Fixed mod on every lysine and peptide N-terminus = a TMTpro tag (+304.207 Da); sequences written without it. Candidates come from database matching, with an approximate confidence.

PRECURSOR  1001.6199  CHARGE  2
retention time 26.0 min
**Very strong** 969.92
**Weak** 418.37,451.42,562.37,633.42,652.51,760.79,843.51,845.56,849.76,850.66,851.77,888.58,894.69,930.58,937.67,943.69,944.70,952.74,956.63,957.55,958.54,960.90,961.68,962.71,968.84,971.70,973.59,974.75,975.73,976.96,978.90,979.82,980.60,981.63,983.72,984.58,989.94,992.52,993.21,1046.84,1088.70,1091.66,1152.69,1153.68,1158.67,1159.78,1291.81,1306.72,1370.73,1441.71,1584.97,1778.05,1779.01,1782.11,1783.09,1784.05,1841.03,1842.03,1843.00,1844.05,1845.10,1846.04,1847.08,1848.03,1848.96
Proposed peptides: {"IKPVLM[Oxidation]MNK": "more likely than not, 75%", "IKPVLMM[Oxidation]NK": "less likely, 15%"}
The site of the modification is ambiguous.
From protein: Elongation factor 2 (EEF2, P13639)
Residues: 151-159
Protein's organism: Homo sapiens
Precursor neutral mass: 2001.225 Da
Fragment annotation (best match):
- y1 +K, 451.42
- y7, 1152.69
- b2 +IK, 850.66
- b6, 1306.72
- b3-NH3, 930.58
- b2 13C, 851.77
- y7 13C, 1153.68

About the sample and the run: Organism: Homo sapiens. Experimental condition: strain: HEK293T; material: cultured cells; extract: AHA-labelled newly synthesized proteins, streptavidin enrichment. The digesting enzyme was trypsin. Fragmentation: CID; instrument: Orbitrap Fusion Lumos. Low-resolution MS/MS; allow 0.5 m/z on fragment masses.